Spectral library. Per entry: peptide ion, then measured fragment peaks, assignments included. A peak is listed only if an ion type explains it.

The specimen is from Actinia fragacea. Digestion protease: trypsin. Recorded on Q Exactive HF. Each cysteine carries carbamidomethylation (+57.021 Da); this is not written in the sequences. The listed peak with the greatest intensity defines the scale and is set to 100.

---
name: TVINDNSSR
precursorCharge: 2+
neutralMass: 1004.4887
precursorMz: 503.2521
MZ: [173.1281,175.1185,183.1122,201.1229,463.2256,578.2517,675.2645,692.2930,805.3775]
y: [100,9,7,37,16,11,5,50,74]
assignment: ["a2","y1","b2-H2O","b2","y4","y5","y6-NH3","y6","y7"]
Match probability: 0.99

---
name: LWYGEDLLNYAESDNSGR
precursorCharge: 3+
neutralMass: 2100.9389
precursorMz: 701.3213
MZ: [102.0550,136.0754,158.0921,159.0913,173.0918,175.1185,201.0865,207.1120,228.1337,229.1176,232.1400,235.1069,250.1178,272.1747,278.1125,300.1698,302.0977,319.1710,342.2011,349.1502,350.1303,415.1790,433.2138,463.2331,465.1599,536.2112,548.2405,618.2459,635.2722,649.2964,746.3055,817.3392,835.3505,849.4130,859.3938,877.4053,990.4861,998.4141,1087.5079,1095.4308,1104.5310,1112.4559,1208.5217,1225.5370]
y: [6,100,2,9,4,5,6,7,9,4,5,5,13,22,6,29,6,7,5,4,3,4,28,3,12,3,16,2,60,3,13,4,68,5,4,18,7,23,4,6,8,22,3,5]
assignment: ["imm E","imm Y","y1-NH3","imm W","int(AE-CO)","y1","int(AE)","int(YA-CO)","int(LN)","int(DL)","y2","int(YA)","int(NY-CO)","a2","int(NY)","b2","int(GED)","y3","int(DLL)","int(NYA)","int(YGE)","int(GEDL)","y4","b3","int(YGED)","int(WYGE)","y5","y6-NH3","y6","b5","b6-H2O","y8-H2O","y8","a7","b7-H2O","b7","b8","y9","b9-NH3","y10-NH3","b9","y10","y11-NH3","y11"]
Match probability: 0.99